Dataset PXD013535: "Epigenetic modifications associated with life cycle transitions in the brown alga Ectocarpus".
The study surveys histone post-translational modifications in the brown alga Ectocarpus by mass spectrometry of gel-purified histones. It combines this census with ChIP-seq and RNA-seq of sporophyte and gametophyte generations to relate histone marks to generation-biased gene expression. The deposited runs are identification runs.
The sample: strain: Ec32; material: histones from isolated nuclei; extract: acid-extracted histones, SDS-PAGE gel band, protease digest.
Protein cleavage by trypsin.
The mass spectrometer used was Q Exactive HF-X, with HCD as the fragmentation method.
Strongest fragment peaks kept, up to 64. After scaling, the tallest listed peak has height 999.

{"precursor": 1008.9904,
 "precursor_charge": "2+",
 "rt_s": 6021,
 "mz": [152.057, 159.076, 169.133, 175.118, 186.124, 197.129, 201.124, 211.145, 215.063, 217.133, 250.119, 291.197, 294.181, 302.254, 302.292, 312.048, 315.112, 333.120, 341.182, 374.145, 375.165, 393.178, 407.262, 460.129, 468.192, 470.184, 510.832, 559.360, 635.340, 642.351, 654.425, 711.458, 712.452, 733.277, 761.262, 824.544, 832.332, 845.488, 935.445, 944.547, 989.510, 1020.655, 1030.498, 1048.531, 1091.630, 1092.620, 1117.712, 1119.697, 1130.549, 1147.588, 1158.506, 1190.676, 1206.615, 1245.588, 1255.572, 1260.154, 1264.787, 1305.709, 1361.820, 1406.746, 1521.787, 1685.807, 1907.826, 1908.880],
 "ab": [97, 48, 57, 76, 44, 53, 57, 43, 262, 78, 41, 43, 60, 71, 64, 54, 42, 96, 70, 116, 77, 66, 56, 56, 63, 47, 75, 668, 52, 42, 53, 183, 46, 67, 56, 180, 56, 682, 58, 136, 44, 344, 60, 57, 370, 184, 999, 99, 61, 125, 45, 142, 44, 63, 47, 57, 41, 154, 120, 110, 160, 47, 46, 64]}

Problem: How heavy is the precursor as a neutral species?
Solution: Mass (neutral) 2015.966 Da, computed as (m/z − 1.00728) × 2.

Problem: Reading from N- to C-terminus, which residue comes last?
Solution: R = arginine.

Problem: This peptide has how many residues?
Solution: A total of 17 residues.

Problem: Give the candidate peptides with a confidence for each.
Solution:
1. MSNYDTDVFVPIFEAIR, probability 99%

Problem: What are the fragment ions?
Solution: y1+ (175.118), b3-H2O+ (315.112), b3+ (333.120), y5+ (635.340), y7+ (845.488), y8+ (944.547), y9+ (1091.630), y10+ (1190.676), y11+ (1305.709), y12+ (1406.746), y13+ (1521.787)

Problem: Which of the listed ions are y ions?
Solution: y1, y5, y7, y8, y9, y10, y11, y12 and y13.

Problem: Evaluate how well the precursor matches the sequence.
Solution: Calculated m/z 1008.9904 implies an error of 0.0 ppm.

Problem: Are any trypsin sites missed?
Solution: Zero.